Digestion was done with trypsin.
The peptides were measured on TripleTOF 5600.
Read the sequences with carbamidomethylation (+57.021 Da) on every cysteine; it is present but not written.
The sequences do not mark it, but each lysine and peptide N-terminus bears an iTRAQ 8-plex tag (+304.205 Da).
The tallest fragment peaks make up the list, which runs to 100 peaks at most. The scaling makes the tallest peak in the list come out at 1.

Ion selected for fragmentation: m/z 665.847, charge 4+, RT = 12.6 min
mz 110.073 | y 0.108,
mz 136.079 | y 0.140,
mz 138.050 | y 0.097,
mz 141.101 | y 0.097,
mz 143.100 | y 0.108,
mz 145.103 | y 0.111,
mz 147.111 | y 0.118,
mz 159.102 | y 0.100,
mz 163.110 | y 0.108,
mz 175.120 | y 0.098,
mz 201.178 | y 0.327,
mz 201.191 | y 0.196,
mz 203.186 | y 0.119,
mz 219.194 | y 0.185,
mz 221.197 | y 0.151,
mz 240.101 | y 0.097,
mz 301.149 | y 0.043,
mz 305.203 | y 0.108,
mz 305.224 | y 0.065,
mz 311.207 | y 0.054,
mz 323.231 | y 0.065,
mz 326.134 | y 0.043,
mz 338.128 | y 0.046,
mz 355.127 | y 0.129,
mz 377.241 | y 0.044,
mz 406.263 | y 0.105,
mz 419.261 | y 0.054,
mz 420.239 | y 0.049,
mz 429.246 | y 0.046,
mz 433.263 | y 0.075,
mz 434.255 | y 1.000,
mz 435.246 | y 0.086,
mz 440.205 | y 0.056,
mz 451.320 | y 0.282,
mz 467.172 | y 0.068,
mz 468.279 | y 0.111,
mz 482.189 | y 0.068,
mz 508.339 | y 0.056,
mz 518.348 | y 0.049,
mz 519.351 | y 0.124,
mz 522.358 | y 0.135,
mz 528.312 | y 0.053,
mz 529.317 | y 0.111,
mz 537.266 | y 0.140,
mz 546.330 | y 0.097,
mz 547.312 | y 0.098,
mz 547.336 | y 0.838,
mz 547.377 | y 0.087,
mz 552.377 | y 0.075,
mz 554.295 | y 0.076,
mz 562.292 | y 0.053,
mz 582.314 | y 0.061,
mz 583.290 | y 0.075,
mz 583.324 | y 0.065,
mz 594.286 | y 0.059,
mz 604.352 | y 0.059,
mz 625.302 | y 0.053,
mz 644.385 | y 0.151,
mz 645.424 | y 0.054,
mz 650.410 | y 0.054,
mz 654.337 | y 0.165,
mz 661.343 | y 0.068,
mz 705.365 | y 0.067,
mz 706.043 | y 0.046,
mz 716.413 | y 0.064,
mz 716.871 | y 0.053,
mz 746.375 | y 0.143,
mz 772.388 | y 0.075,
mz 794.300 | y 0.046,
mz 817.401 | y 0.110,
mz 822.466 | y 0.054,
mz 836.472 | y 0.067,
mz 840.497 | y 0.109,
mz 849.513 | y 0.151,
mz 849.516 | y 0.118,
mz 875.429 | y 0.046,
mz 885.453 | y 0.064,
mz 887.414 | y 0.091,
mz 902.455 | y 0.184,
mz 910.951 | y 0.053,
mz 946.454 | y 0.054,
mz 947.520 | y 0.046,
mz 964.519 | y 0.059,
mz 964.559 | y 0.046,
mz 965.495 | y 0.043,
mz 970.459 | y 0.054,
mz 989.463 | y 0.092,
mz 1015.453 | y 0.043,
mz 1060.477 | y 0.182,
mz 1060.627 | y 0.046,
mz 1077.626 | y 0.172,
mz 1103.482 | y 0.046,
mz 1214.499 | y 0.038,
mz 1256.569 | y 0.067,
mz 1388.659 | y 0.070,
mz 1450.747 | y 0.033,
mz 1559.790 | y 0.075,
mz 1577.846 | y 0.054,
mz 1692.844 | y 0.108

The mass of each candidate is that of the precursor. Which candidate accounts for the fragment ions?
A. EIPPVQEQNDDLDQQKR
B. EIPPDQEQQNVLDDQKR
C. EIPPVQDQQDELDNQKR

EIPPVQDQQDELDNQKR, candidate C. Number of matched b and y ions: 10 for A, 5 for B and 13 for C.

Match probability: 99%
Peaks accounted for: y1 = 175.120 | a1 = 406.263 | b1 = 434.255 | a2 = 519.351 | b2-H2O = 529.317 | int(PPVQD) = 537.266 | b2 = 547.336 | b3 = 644.385 | y8(2+) = 661.343 | y15(3+) = 705.365 | y9-NH3(2+) = 716.871 | b5 = 840.497 | y4 = 849.516 | y12-NH3(2+) = 902.455 | y12(2+) = 910.951 | y5-NH3 = 947.520 | y5 = 964.559 | y6 = 1077.626 | y10-H2O = 1559.790 | y10 = 1577.846 | y11 = 1692.844